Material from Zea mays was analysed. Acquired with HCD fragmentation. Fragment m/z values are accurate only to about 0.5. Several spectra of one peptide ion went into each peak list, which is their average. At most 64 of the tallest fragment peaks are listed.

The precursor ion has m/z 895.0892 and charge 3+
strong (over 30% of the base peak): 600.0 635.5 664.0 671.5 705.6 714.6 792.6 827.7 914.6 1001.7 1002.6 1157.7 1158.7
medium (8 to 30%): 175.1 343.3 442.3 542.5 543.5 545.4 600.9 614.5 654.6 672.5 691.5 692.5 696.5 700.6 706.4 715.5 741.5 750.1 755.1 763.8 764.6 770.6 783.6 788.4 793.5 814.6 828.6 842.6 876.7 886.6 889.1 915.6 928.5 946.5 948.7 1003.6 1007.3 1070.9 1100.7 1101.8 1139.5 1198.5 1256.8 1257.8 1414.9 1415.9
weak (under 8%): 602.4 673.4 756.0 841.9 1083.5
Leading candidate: [Acetyl]-MFSHGADSAHDAGTVGVSSGVGATVPAR
Est. probability: 99%
Modified residues: acetylation on the N-terminus
Molecular formula: C112H175N35O40S
Bonds covered: 22 of 27
Order not shown by the fragments: M1-H4, S8-A9, P26-A27
Ions assigned:
mz,ion
175.1,y1
343.3,y3
442.3,y4
542.5,b10^2
543.5,y5
545.4,b4
600.0,b11^2
602.4,b5
614.5,y6
635.5,b12^2
664.0,b13^2
671.5,y7
672.5,y7 isotope
673.4,b6
705.6,b14-H2O^2
714.6,b14^2
755.1,b15-H2O^2
770.6,y8
783.6,b16-H2O^2
788.4,b7
792.6,b16^2
827.7,y9
828.6,y9 isotope
841.9,b17^2
876.7,b18-H2O^2
914.6,y10
915.6,y10 isotope
928.5,b9-H2O
946.5,b9
948.7,y21^2 or b20-H2O^2
1001.7,y11
1002.6,y11 isotope
1007.3,b21^2
1083.5,b10
1100.7,y12
1101.8,y12 isotope
1157.7,y13
1158.7,y13 isotope
1198.5,b11
1256.8,y14
1257.8,y14 isotope
1414.9,y16
1415.9,y16 isotope